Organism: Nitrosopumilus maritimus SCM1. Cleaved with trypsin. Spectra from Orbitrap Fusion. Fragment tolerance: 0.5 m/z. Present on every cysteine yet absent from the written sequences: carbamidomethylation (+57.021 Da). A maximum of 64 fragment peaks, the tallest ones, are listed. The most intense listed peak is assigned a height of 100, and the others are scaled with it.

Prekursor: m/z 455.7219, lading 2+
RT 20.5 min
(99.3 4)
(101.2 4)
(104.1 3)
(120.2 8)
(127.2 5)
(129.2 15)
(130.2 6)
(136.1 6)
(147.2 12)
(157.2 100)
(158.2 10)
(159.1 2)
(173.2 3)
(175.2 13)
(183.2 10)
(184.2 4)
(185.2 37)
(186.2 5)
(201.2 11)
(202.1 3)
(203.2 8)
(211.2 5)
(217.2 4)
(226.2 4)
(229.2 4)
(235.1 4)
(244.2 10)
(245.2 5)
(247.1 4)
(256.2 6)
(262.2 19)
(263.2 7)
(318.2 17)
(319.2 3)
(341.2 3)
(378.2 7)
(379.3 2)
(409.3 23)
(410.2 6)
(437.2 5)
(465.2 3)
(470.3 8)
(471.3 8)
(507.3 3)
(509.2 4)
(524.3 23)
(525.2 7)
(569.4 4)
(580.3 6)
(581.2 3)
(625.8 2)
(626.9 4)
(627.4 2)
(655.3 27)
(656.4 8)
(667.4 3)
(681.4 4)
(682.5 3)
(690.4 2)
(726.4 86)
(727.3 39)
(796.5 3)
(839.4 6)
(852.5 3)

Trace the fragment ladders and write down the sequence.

The precursor ion (m/z 455.7219, charge 2+) has a neutral mass of 909.429 Da.

The y series goes from the C-terminus, and its starting value is water plus a proton (19.018):
y1 147.2: +128.2 = K/Q
y2 262.2: +115.0 = D
y3 409.3: +147.1 = F
y4 524.3: +115.0 = D
y5 655.3: +131.0 = M
y6 726.4: +71.1 = A
y7 839.4: +113.0 = L/I
Delta mass, final y ion to intact peptide (MH+): 71.0 = A

b series read N-terminus first; origin at a proton (1.007):
b2 185.2: +184.2 = possibly A + L/I, or P + S
b3 256.2: +71.0 = A

The peptide comes out as ALAMDFDK, calculated mass 909.427 Da. Telling L from I or K from Q takes more than these masses.

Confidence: 99%
Assigned peaks:
* 104.1 = imm M
* 120.2 = imm F
* 129.2 = y1-H2O+
* 147.2 = y1+
* 157.2 = a2+
* 185.2 = b2+
* 244.2 = y2-H2O+
* 256.2 = b3+
* 262.2 = y2+
* 409.3 = y3+
* 410.2 = y3+ isotope
* 507.3 = y4-NH3+
* 524.3 = y4+
* 525.2 = y4+ isotope
* 655.3 = y5+
* 656.4 = y5+ isotope
* 726.4 = y6+
* 727.3 = y6+ isotope
* 839.4 = y7+